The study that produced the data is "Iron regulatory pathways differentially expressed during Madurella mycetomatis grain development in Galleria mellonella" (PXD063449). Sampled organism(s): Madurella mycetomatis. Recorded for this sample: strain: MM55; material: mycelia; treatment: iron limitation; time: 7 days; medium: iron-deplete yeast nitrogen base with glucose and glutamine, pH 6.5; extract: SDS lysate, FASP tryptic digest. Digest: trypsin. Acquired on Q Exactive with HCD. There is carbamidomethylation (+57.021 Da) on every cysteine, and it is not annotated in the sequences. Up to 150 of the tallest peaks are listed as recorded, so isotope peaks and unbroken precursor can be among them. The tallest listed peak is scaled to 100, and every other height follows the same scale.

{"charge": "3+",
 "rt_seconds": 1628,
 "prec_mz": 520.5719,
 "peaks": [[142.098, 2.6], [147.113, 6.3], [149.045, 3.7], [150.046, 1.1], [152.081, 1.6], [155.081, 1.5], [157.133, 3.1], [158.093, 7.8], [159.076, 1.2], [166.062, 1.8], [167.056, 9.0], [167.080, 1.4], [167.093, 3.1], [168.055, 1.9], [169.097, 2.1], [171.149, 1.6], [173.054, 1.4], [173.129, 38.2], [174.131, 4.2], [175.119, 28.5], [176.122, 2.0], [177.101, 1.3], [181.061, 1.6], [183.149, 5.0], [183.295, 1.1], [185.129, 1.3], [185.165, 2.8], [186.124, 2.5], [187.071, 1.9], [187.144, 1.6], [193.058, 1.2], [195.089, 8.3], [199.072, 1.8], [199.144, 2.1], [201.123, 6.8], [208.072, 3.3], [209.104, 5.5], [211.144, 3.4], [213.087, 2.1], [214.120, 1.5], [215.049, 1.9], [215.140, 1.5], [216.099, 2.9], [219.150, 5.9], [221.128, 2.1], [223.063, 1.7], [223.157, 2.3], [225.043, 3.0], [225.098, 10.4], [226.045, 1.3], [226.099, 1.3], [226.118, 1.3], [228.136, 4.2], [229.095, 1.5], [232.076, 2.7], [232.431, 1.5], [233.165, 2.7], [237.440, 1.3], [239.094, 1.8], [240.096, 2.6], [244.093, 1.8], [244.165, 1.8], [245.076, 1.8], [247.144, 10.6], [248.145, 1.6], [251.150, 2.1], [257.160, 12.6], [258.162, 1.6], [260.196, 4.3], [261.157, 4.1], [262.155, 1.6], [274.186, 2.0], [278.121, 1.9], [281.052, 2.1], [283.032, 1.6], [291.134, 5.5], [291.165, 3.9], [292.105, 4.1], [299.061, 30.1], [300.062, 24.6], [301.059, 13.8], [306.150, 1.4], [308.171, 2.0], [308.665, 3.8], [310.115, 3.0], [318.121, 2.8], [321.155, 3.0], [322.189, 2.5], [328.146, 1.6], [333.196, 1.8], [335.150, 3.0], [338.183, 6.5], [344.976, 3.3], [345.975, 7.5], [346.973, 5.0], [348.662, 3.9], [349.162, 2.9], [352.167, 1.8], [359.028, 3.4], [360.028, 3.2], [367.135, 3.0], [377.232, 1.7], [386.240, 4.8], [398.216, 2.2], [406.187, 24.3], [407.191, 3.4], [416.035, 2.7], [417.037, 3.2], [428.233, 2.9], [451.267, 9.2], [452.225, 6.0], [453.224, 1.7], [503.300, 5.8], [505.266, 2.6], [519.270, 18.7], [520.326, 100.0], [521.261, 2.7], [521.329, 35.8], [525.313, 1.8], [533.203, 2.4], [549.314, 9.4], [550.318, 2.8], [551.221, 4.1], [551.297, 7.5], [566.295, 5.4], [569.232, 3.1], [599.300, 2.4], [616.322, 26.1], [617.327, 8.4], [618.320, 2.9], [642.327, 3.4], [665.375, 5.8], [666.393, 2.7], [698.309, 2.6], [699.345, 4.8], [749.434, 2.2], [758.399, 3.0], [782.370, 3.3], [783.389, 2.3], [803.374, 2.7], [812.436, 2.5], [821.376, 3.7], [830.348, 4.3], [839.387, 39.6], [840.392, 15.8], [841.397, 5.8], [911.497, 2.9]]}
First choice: GDHGTTFGGNPLACR
Probability: 99%
Modifications: only the fixed ones
Monoisotopic mass: 1558.6947 Da
Error: -0.5 ppm
Matched intensity: 16%
Source protein: acetylornithine transaminase (MMYC01_207938, A0A175W3Z3)
Ion assignments: 158.093 [y1-NH3], 173.054 [b2], 175.119 [y1], 176.122 [y1 13C], 229.095 [internal-GGN], 292.105 [b3-H2O], 308.665 [y5^2], 310.115 [b3], 318.121 [y2-NH3], 335.150 [y2], 367.135 [b4], 406.187 [y3], 407.191 [internal-GTTF], 551.221 [b6-H2O], 569.232 [b6], 599.300 [y5-NH3], 616.322 [y5], 617.327 [y5 13C], 830.348 [b9]